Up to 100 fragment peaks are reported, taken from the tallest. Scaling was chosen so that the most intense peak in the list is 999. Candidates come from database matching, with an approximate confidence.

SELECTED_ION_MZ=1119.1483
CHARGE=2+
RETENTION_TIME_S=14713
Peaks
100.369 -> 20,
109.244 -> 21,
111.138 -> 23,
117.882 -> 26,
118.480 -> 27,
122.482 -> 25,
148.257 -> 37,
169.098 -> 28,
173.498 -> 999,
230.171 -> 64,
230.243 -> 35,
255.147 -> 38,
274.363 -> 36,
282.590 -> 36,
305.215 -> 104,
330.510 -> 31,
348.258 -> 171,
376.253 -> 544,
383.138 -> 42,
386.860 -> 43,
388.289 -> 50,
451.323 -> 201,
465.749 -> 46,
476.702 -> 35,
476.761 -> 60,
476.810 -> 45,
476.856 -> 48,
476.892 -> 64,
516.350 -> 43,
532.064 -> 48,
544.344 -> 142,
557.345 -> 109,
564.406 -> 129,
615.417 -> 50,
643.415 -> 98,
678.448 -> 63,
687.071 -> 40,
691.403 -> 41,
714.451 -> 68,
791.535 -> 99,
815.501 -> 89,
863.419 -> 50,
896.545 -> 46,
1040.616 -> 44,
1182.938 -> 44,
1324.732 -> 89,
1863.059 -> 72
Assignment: [TMTpro]-APAVATVGSIC[Carbamidomethyl]DLNLK[TMTpro]
Estimated probability: 99%
Mods: a TMTpro tag on the N-terminus, carbamidomethylation on C11 and a TMTpro tag on K16
Molecular formula: C86[13C]14H171N21[15N]4O29S
Monoisotopic mass: 2236.2746 Da
Precursor error: +3.3 ppm
Explained intensity: 44%
Backbone bonds with an ion: 9 of 15
Protein: Filamin-B (Flnb, Q80X90)
Location: 2105-2120
Species: Mus musculus
Order taken from the database: P2-A3, V7-D12
What each peak is:
169.098  int PA
305.215  whole tag
348.258  a1
376.253  b1
451.323  y1
516.350  a3
544.344  b3
564.406  y2
615.417  a4
643.415  b4
678.448  y3
714.451  b5
791.535  y4
815.501  b6
1040.616  b9-H2O

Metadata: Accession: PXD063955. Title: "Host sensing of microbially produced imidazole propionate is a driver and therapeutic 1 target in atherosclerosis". The biological material was derived from Mus musculus. Proteins were proteolysed with trypsin. The measurements used Orbitrap Fusion as the mass spectrometer and HCD for fragmentation.